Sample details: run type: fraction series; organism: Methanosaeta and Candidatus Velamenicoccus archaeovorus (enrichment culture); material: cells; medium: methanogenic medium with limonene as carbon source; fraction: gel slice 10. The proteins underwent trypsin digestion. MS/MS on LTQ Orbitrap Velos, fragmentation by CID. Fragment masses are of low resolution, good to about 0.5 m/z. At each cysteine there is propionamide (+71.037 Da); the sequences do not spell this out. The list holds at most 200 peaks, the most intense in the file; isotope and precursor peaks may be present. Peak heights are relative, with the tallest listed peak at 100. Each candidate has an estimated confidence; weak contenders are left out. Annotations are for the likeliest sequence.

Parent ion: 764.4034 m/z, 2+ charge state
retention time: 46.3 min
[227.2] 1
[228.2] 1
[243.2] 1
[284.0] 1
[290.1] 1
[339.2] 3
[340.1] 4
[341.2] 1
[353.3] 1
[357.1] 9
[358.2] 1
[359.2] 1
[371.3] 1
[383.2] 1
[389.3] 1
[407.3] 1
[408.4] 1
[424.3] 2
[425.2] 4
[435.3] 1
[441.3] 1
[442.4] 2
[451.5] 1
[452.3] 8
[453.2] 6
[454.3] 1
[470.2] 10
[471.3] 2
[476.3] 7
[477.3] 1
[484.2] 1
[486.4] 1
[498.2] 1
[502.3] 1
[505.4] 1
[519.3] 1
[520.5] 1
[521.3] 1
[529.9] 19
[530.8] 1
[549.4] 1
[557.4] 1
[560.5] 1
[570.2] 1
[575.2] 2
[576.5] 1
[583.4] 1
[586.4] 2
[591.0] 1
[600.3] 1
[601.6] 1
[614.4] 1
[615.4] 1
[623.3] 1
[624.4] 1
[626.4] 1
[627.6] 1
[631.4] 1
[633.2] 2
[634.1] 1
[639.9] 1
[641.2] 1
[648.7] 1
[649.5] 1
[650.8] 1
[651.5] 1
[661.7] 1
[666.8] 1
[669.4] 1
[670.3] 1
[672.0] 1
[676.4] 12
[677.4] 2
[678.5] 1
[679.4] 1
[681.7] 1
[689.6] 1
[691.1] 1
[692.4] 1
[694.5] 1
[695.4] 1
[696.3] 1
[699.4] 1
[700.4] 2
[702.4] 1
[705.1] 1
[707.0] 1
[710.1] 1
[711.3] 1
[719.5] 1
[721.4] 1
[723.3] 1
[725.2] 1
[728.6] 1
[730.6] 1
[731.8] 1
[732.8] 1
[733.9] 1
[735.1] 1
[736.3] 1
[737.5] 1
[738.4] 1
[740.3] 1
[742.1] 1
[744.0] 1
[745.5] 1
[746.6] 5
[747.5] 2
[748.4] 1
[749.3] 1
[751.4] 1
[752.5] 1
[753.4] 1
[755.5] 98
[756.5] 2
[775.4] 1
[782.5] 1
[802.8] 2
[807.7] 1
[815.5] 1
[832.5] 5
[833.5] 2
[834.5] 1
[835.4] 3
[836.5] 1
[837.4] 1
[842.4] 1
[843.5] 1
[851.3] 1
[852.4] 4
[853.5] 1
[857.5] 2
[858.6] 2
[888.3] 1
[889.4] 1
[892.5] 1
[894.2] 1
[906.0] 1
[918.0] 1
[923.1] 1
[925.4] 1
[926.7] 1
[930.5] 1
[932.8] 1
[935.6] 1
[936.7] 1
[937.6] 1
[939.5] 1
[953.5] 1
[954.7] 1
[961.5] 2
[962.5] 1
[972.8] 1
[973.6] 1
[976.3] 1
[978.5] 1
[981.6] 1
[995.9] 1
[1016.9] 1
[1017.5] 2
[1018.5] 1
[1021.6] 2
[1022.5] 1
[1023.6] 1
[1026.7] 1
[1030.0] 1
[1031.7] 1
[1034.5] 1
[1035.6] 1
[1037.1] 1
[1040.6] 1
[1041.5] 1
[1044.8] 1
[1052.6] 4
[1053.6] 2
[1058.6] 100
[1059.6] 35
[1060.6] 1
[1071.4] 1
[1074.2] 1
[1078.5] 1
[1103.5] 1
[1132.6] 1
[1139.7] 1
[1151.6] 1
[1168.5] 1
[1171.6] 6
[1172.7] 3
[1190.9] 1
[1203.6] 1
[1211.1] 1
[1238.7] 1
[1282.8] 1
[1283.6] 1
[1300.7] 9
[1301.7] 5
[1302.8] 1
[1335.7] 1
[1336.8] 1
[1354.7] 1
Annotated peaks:
- 476.3: y4
- 575.2: y5 +V
- 676.4: y6 +T
- 832.5: y8 +GV
- 1058.6: y10 +PE
- 529.9: y10^2
- 1171.6: y11 +I
- 1300.7: y12 +E
- 357.1: b3 +QVE
- 470.2: b4 +I
- 852.4: b8
- 1052.6: b10 +TV
- 339.2: b3-H2O
- 340.1: b3-NH3
- 452.3: b4-H2O
- 835.4: b8-NH3
- 755.5: prec-H2O^2
- 358.2: b3 isotope
- 471.3: b4 isotope
- 477.3: y4 isotope
- 677.4: y6 isotope
- 833.5: y8 isotope
- 836.5: b8-NH3 isotope
- 853.5: b8 isotope
- 1053.6: b10 isotope
- 1059.6: y10 isotope
- 1172.7: y11 isotope
- 1301.7: y12 isotope
Candidate sequences:
* QVEIPEGVTVSVDR (prob. 99%)
Calculated mass: 1526.7940 Da
Error: -1.2 ppm
Explained intensity: 74%
Backbone bonds with an ion: 7 of 13